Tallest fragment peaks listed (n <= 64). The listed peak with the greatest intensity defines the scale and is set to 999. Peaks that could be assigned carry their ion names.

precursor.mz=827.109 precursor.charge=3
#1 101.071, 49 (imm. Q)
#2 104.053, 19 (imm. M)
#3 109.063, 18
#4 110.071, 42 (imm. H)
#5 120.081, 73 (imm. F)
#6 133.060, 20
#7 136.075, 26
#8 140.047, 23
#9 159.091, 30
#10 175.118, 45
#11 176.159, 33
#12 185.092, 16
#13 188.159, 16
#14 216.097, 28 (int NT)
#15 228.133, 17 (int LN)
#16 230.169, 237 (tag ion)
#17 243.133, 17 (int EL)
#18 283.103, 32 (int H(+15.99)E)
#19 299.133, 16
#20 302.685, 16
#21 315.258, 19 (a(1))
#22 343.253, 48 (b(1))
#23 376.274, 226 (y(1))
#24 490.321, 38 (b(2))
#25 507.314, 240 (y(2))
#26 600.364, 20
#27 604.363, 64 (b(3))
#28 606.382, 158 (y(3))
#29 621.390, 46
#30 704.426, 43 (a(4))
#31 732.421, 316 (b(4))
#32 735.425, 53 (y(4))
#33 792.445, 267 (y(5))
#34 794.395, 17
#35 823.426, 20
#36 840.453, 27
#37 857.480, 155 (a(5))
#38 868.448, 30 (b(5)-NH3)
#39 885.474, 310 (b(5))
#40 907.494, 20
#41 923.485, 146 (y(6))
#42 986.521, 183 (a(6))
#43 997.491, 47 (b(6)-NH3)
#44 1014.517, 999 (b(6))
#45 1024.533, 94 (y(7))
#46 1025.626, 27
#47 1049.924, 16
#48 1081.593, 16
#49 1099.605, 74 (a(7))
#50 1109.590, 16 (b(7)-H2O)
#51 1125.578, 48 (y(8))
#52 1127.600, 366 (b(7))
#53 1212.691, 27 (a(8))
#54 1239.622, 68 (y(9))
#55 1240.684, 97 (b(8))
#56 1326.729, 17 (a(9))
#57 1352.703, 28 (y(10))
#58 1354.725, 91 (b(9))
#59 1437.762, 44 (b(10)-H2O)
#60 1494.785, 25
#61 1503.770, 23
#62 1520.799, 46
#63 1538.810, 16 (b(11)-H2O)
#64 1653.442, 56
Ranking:
* (+229.16)-LFNQH(+15.99)ELLNTTMGEVMK(+229.16) (confidence 0.90)
Mods: a TMT 6/10/11-plex tag on the N-terminus, oxidation on H5 and a TMT 6/10/11-plex tag on K17
Formula: C103[13C]8H181N25[15N]2O32S2
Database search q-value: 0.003
Protein match: Enoyl reductase (ER) domain-containing protein (NEMVEDRAFT_v1g86996, A7RMP3)
Species: Nematostella vectensis
Stretches of unproven order: none

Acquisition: Species of origin: Nematostella vectensis. Sample conditions: material: decellularized mesoglea (extracellular matrix). Digestion enzyme: trypsin. For these measurements the instrument was Q Exactive.